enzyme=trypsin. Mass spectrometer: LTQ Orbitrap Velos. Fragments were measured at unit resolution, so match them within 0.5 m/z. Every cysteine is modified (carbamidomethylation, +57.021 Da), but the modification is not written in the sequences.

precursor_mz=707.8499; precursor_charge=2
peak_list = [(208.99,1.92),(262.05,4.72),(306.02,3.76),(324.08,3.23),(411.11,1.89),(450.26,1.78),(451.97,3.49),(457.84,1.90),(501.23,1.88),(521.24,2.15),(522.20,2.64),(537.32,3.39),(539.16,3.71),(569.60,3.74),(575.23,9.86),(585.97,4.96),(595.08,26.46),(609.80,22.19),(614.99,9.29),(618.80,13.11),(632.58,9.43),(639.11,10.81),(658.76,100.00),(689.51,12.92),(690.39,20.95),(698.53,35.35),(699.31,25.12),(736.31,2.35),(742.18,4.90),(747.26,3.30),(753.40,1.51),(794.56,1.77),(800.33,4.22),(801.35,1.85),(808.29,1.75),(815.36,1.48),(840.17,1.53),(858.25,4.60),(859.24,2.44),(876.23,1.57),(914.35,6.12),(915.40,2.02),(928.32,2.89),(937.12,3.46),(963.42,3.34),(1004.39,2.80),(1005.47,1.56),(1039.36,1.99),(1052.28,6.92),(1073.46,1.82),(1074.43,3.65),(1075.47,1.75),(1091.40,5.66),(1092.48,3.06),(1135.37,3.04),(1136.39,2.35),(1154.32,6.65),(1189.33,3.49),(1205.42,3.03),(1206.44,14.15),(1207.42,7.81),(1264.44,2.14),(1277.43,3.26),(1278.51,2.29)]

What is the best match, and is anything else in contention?
HADQYK(+4)EQMEK(+4) (very high)

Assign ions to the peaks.
411.11: y3 | 539.16: y4 | 800.33: y6 | 963.42: y7 | 1091.40: y8 | 1206.44: y9 | 1277.43: y10 | 639.11: y10(2+) | 208.99: b2 | 324.08: b3 | 451.97: b4 | 614.99: b5 | 747.26: b6 | 1004.39: b8 | 1135.37: b9 | 1264.44: b10 | 632.58: b10(2+) | 262.05: y2-18 | 521.24: y4-18 | 522.20: y4-17 | 1074.43: y8-17 | 306.02: b3-18 | 858.25: b7-18 | 595.08: y9-18(2+) or y9-17(2+) | 698.53: prec-18(2+) | 801.35: y6 isotope | 1005.47: b8 isotope | 1075.47: y8-17 isotope | 1092.48: y8 isotope | 1136.39: b9 isotope | 1207.42: y9 isotope | 1278.51: y10 isotope